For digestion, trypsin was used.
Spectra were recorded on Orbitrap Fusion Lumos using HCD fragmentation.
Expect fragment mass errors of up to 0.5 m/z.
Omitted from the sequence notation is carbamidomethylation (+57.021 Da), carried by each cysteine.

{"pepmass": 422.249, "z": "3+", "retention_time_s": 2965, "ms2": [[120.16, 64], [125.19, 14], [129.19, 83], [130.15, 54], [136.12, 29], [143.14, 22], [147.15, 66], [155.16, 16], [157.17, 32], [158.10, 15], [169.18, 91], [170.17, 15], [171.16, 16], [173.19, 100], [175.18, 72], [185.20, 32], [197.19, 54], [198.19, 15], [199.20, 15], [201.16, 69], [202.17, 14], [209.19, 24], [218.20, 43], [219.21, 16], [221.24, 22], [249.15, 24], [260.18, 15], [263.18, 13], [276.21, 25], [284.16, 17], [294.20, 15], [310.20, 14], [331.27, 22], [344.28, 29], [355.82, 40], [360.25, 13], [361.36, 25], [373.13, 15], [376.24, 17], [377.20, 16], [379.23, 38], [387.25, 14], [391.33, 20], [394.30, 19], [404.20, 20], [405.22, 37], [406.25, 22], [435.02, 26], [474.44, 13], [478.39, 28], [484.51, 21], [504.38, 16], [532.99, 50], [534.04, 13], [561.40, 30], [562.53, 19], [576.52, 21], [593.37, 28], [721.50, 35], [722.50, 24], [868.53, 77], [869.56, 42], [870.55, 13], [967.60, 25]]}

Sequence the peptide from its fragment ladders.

Given a precursor m/z of 422.249 and a charge of 3+, the neutral mass equals 1263.725 Da.

y-ion series, C-terminus onward, starting at 19.018 (water plus a proton):
y1 147.15: +128.13 = K/Q
y2 218.20: +71.05 = A
y3 331.27: +113.07 = L/I
y4 478.39: +147.12 = F
y5 593.37: +114.98 = D
y6 721.50: +128.13 = K/Q
y7 868.53: +147.03 = F
y8 967.60: +99.07 = V
From the final y ion to the full peptide (MH+): 297.13 = a gap, perhaps C(+57.02) + H

Putting the steps together: {297.13}VF(K/Q)DFLA(K/Q). This is not a full sequence. Leu and Ile weigh the same, so both are written L.

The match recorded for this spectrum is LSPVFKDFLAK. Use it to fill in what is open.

LSP weighs 297.169, for the gap of 297.13.
Whole peptide: calculated 1263.723 Da, measured 1263.725.

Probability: 0.99
Fragment assignments:
120.16	Imm-F
129.19	y1-H2O
147.15	y1
173.19	a2
201.16	b2
218.20	y2
331.27	y3
355.82	y9+++
361.36	y6++
379.23	b4-H2O
394.30	b7++
435.02	y7++
478.39	y4
484.51	y8++
532.99	y9++
576.52	y10++
593.37	y5
721.50	y6
868.53	y7
869.56	y7 isotope
967.60	y8